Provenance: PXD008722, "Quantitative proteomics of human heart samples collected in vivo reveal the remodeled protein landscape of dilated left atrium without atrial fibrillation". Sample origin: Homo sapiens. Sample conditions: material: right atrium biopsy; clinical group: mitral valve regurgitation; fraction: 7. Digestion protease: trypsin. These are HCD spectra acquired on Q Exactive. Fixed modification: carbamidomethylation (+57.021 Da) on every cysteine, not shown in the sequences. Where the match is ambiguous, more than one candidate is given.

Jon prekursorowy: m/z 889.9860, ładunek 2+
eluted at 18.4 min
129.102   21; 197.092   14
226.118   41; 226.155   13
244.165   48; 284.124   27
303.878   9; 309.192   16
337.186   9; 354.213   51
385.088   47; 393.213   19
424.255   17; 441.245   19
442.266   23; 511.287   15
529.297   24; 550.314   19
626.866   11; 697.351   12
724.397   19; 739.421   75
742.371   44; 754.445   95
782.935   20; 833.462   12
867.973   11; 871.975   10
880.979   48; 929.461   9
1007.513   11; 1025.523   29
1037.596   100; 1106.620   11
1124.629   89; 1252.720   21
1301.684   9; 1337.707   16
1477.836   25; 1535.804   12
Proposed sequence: [+42.0106]-ATSPQKSPSVPKSPTPK
Match confidence: 99%
Modified residues: acetylation on the N-terminus
Elemental formula: C78H131N21O26
Theoretical neutral mass: 1777.9574 Da
Error: +0.0 ppm
Share of listed intensity explained: 83%
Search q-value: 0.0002
Protein: Alpha-parvin (PARVA, Q9NVD7)
Location: 2-18
Measured neutral mass: 1777.957 Da
Residues the ladder does not order: P4-Q5, P8-V10, P11-K12, P14-T15, P16-K17
Explained peaks:
y1-H2O+: 129.102
b2-H2O+: 197.092
int PQ: 226.118
y2-H2O+: 226.155
y2+: 244.165
b3-H2O+: 284.124
int PQK: 354.213
y4-H2O+: 424.255
int SPQK: 441.245
y4+: 442.266
y5-H2O+: 511.287
y5+: 529.297
y12++: 626.866
y14++: 739.421
b7+: 742.371
y7+: 754.445
y15++: 782.935
y16++: 833.462
precursor-H2O++: 880.979
b10-H2O+: 1007.513
b10+: 1025.523
y10+: 1037.596
y11-H2O+: 1106.620
y11+: 1124.629
y12+: 1252.720
b13+: 1337.707
y14+: 1477.836
b15+: 1535.804